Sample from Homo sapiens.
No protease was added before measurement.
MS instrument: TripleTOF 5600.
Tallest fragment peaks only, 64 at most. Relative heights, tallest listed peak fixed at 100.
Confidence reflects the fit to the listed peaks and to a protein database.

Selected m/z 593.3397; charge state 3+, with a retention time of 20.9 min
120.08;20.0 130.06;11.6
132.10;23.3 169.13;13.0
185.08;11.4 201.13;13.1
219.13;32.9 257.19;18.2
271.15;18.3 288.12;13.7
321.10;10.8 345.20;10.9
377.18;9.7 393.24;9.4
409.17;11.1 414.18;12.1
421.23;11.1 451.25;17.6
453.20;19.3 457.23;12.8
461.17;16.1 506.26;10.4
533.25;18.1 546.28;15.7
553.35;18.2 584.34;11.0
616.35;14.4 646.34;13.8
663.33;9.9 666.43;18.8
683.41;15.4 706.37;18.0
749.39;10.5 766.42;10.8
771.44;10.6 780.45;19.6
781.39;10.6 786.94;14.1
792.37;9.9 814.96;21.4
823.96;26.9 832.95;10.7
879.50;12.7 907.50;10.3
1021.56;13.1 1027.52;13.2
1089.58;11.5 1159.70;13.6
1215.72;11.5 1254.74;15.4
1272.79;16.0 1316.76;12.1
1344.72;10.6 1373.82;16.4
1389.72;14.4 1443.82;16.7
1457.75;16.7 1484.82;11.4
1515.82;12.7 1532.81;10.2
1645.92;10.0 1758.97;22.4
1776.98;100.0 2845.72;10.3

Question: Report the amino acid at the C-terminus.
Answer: The residue is leucine or isoleucine (L/I).

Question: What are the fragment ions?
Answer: y1 132.10, y15++ 832.95, b5 553.35, b6 666.43, b10 1159.70, b11 1272.79, b12 1373.82, b14++ 780.45, b15++ 823.96, y2-H2O 201.13, b11-H2O 1254.74, b13-H2O 1484.82, b14-H2O++ 771.44, b15-H2O++ 814.96

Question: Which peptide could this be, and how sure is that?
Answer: LPVSRIKTYTITEGSL [high]

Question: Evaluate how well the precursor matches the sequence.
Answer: The m/z should be 593.3401 in theory, so the error is -0.7 ppm.